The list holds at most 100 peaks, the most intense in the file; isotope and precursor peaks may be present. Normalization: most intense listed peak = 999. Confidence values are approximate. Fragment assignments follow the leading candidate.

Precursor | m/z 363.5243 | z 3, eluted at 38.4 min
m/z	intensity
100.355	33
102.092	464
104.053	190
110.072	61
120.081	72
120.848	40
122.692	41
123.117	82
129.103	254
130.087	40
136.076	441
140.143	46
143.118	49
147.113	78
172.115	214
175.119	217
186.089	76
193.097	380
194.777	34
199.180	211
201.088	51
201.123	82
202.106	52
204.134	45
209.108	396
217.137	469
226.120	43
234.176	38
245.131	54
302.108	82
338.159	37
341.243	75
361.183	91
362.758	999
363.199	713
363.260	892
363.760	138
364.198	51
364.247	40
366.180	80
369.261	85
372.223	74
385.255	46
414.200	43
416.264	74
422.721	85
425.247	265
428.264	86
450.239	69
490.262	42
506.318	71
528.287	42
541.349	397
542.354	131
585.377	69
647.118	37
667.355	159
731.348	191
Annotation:
- immonium M, 104.053
- immonium H, 110.072
- y1-H2O, 129.103
- y1-NH3, 130.087
- y1, 147.113
- a2, 217.137
- b2, 245.131
- y7++, 366.180
- y8-NH3++, 414.200
- y8++, 422.721
- y4, 450.239
- y7-CH4SO, 667.355
- y7, 731.348
Likeliest peptide: MLIGSHVGM[+15.9949]K
Reliability: highly likely
Modified residues: oxidation on M9
Precursor mass error: -0.7 ppm
Matched intensity: 19%
Backbone bonds with an ion: 4 of 9
Protein's organism: Liquorilactobacillus hordei
Precursor neutral mass: 1087.551 Da

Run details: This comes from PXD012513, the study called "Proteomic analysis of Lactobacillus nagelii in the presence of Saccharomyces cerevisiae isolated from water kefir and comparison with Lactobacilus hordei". Recorded for this sample: organism: Liquorilactobacillus hordei; strain: TMW 1.1822; material: whole culture cells; treatment: none (single culture); time: 10 hour; medium: water kefir medium. The digestion used trypsin. Instrument: Q Exactive HF (fragmentation by HCD).